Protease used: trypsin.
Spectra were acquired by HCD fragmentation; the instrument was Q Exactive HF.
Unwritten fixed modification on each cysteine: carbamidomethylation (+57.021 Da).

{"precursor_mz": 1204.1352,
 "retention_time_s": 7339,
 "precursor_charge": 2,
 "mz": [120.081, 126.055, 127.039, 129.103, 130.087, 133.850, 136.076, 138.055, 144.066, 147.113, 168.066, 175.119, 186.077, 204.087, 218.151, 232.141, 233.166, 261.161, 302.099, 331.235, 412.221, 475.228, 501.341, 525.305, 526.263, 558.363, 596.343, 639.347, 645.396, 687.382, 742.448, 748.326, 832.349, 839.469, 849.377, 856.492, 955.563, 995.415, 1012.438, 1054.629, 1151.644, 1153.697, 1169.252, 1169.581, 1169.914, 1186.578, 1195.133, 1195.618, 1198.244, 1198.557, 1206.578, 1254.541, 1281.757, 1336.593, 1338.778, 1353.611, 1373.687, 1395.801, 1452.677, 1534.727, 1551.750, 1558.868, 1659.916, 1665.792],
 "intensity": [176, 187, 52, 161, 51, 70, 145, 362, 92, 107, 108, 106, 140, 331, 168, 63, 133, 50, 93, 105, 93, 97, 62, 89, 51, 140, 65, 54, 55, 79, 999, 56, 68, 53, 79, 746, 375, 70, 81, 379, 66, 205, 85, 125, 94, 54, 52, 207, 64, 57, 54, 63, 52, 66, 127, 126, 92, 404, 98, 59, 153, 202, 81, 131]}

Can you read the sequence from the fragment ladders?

The neutral mass calculated from the precursor m/z 1204.1352 and charge 2+ is 2406.256 Da.

y ions, from the C-terminus, starting at water plus a proton (19.018):
y1 147.113: +128.095 = K
y2 218.151: +71.038 = A
y3 331.235: +113.084 = L/I
y5 501.341: +170.106 = a gap, perhaps A + V, or G + L/I
y6 558.363: +57.022 = G
y7 645.396: +87.033 = S
y8 742.448: +97.052 = P
y9 856.492: +114.044 = N
y10 955.563: +99.071 = V
y11 1054.629: +99.066 = V
y12 1153.697: +99.068 = V
y13 1281.757: +128.060 = Q
y14 1338.778: +57.021 = G
y15 1395.801: +57.023 = G
y16 1558.868: +163.067 = Y
y17 1659.916: +101.048 = T
Last y ion to whole peptide (MH+): 747.35 = an unread stretch

b series, read from the N-terminus, starting from a proton (1.007):
b2 261.161: +260.154 = a gap, perhaps F + L/I
b? 748.326: +487.165 = an unread stretch
b? 849.377: +101.051 = T
b? 1012.438: +163.061 = Y
b? 1254.541: +242.103 = a gap, perhaps N + Q
b? 1353.611: +99.070 = V
b? 1452.677: +99.066 = V
b? 1551.750: +99.073 = V
b? 1665.792: +114.042 = N

Together the steps give [260.154 Da][487.165 Da]TYGGQVVVNPSG[170.106 Da]LAK, with each open stretch written as its mass. L = Leu or Ile.

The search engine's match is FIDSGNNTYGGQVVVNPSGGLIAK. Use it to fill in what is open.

260.154 Da is FI, whose residues add up to 260.152.
487.165 Da is DSGNN, whose residues add up to 487.166.
170.106 Da is GL, whose residues add up to 170.106.
Whole peptide: calculated 2406.218 Da, measured 2406.256.

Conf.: confident, 99%
Interpreted peaks: 120.081 -> imm. F | 129.103 -> y1-H2O | 130.087 -> y1-NH3 | 136.076 -> imm. Y | 147.113 -> y1 | 218.151 -> y2 | 233.166 -> a2 | 261.161 -> b2 | 331.235 -> y3 | 412.221 -> int PSGGL | 501.341 -> y5 | 525.305 -> int PSGGLI | 558.363 -> y6 | 645.396 -> y7 | 742.448 -> y8 | 748.326 -> b7 | 832.349 -> b8-NH3 | 839.469 -> y9-NH3 | 849.377 -> b8 | 856.492 -> y9 | 955.563 -> y10 | 995.415 -> b9-NH3 | 1012.438 -> b9 | 1054.629 -> y11 | 1153.697 -> y12 | 1254.541 -> b12 | 1281.757 -> y13 | 1336.593 -> b13-NH3 | 1338.778 -> y14 | 1353.611 -> b13 | 1395.801 -> y15 | 1452.677 -> b14 | 1534.727 -> b15-NH3 | 1551.750 -> b15 | 1558.868 -> y16 | 1659.916 -> y17 | 1665.792 -> b16